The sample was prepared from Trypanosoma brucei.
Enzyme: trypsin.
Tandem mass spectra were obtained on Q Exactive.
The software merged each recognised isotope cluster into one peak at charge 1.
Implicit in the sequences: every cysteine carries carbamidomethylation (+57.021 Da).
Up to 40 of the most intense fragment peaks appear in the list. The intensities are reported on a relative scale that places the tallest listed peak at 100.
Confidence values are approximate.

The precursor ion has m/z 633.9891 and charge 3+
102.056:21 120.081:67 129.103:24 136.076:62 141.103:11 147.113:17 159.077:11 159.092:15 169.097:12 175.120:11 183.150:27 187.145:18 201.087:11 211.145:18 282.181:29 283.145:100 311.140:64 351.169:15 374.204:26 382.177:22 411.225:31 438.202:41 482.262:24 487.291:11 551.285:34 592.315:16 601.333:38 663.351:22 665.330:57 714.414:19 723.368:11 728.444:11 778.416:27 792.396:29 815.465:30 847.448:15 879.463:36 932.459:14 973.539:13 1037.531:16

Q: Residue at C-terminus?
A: It is lysine (K).

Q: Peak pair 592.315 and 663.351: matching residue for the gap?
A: Gap: 71.036 | Match: alanine (A) | Residue mass: 71.037

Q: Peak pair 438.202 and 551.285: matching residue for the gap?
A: Observed difference: 113.083. Matching residue: leucine or isoleucine (L/I). Residue mass: 113.084.

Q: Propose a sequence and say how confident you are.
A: FYAPLAEASATINISGM(ox)K
Assignment confidence: 99%
Close rivals: none in contention

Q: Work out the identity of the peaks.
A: 102.056 -> imm(E); 120.081 -> imm(F); 129.103 -> y1-H2O; 136.076 -> imm(Y); 141.103 -> internal AP-CO; 147.113 -> y1; 159.077 -> internal AS; 169.097 -> internal AP; 183.150 -> internal PL-CO; 201.087 -> internal AE; 211.145 -> internal PL; 282.181 -> internal APL; 283.145 -> a2; 311.140 -> b2; 351.169 -> y3; 374.204 -> y4-CH4SO; 382.177 -> b3; 411.225 -> internal PLAE; 438.202 -> y4; 482.262 -> internal PLAEA; 487.291 -> y5-CH4SO; 551.285 -> y5; 592.315 -> b5; 601.333 -> y6-CH4SO; 663.351 -> b6; 665.330 -> y6; 714.414 -> y7-CH4SO; 778.416 -> y7; 792.396 -> b7; 815.465 -> y8-CH4SO; 879.463 -> y8; 932.459 -> b9-H2O; 973.539 -> y10-CH4SO; 1037.531 -> y10

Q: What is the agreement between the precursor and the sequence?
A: A theoretical m/z of 633.9889 puts the error at +0.4 ppm.

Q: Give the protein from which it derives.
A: Phosphatase-like protein, putative (TB927.1.3200, Q4GYQ3), residues 70 to 87.

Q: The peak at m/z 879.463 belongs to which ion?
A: The ion y8 accounts for m/z 879.463: the last 8 residues (TINISGMK), charge 1+.